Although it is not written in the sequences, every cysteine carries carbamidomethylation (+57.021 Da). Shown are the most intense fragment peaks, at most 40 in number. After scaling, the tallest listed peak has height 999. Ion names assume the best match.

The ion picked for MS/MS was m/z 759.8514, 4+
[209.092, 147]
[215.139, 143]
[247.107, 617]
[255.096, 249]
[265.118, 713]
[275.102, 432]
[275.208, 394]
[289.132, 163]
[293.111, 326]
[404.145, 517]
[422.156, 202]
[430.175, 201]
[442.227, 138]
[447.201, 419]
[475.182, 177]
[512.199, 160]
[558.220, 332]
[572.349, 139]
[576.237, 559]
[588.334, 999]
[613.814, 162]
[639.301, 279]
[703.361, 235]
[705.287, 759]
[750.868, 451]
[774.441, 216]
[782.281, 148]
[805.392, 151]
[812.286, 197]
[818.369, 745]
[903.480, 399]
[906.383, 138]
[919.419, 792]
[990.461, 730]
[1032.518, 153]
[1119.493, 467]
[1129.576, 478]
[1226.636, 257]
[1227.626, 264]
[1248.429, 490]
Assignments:
| m/z | ion |
|---|---|
| 275.208 | y2 |
| 588.334 | y5 |
| 703.361 | y6 |
| 903.480 | y8 |
| 1032.518 | y9 |
| 1129.576 | y10 |
| 1226.636 | y11 |
| 613.814 | y11^2+ |
| 442.227 | int(PTDK) |
| 639.301 | int(PPESLD) |
Top candidate: AESSCKPSNSGGGANKDYPPESLDPTDKK
Confidence: 90%
Mods: only the fixed ones
Molecular formula: C125H198N36O50S
Precursor error: -0.4 ppm
Explained intensity: 24%
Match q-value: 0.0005
From protein: G protein-regulated inducer of neurite outgrowth 3 (Gprin3, Q8BWS5)
Protein positions: 494-522
Organism: Mus musculus
Measured neutral mass: 3035.376 Da
Stretches of unproven order: A1-Y18, S22-L23, P25-D27

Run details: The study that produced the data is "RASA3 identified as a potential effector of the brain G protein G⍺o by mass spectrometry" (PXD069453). Taxon: Mus musculus. Conditions of this sample: material: whole brain lysate immunoprecipitate; treatment: anti-Gαo IP, GTPγS; dose: 100 µM nucleotide; extract: gel plug in-gel tryptic digest. Proteolysis: trypsin. Source instrument: Q Exactive Plus.